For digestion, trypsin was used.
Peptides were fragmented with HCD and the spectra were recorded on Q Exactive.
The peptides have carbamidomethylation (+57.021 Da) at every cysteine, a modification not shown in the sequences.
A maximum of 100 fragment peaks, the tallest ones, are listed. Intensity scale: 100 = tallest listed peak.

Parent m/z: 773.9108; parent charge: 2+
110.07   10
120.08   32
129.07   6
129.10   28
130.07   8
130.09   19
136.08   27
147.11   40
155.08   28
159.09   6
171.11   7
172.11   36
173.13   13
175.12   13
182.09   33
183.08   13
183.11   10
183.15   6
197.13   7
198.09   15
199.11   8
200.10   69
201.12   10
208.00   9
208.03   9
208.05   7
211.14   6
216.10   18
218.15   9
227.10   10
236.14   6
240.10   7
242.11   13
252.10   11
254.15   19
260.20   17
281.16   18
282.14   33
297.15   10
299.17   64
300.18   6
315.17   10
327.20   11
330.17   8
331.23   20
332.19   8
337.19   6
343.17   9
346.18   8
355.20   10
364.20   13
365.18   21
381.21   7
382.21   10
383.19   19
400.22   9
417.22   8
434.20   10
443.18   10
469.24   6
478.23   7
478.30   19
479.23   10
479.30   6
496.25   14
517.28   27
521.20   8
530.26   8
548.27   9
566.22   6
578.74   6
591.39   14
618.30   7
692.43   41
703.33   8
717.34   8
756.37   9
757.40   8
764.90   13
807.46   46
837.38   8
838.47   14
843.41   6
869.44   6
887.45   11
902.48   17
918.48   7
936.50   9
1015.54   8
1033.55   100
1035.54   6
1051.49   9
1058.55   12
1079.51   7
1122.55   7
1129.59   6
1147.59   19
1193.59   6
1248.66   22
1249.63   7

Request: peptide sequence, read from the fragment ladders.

The uncharged mass of the precursor at m/z 773.9108 (2+) is 1545.807 Da.

With water plus a proton (19.018) as the starting point, the y ladder from the C-terminus reads:
y1 147.11: +128.09 = K
y2 260.20: +113.09 = L/I
y3 331.23: +71.03 = A
y4 478.30: +147.07 = F
y5 591.39: +113.09 = L/I
y6 692.43: +101.04 = T
y7 807.46: +115.03 = maybe D
y8 936.50: +129.04 = E
y9 1033.55: +97.05 = P
y10 1147.59: +114.04 = N
y11 1248.66: +101.07 = T
The whole peptide (MH+) lies 298.15 above the last y ion, matching a gap that this step does not resolve

For the b series, read from the N-terminus and start from a proton (1.007):
b2 200.10: +199.09 = a gap (could be A + Q, in either order)
b3 299.17: +99.07 = V
b4 400.22: +101.05 = T

The steps fix [199.09]VTNPE[115.03]TLFALK, where a mass stands for residues that they leave open. L is written for L/I.

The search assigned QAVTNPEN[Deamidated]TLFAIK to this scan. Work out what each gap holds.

QA accounts for the 199.09 gap (calc. 199.096).
N[Deamidated] accounts for the 115.03 gap (calc. 115.027).
Its calculated mass is 1545.804 Da, and the precursor gives 1545.807.

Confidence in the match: 0.99
Identified fragments: y1 +K at 147.11, y2 +I at 260.20, y3 +A at 331.23, y4 +F at 478.30, y5 +L at 591.39, y6 +T at 692.43, y7 +N[Deamidated] at 807.46, y8 +E at 936.50, y9 +P at 1033.55, y9 2+ at 517.28, y10 +N at 1147.59, y11 +T at 1248.66, b2 +QA at 200.10, b3 +V at 299.17, b4 +T at 400.22, y1-H2O at 129.10, y1-NH3 at 130.09, y9-H2O at 1015.54, y10-H2O at 1129.59, b2-H2O at 182.09, b2-NH3 at 183.08, b3-H2O at 281.16, b3-NH3 at 282.14, b4-H2O at 382.21, b4-NH3 at 383.19, b5-H2O at 496.25, b8-H2O at 837.38, a2 at 172.11, parent-H2O 2+ at 764.90, internal AV at 171.11, internal VT-CO at 173.13, internal VT-H2O at 183.11, internal TN-H2O at 198.09, internal PE-CO at 199.11, internal VT at 201.12, internal TN at 216.10, internal PE at 227.10, internal N[Deamidated]TL at 330.17, internal LFA at 332.19, internal PEN[Deamidated]T at 443.18, internal PEN[Deamidated]TLF at 703.33, Imm-F at 120.08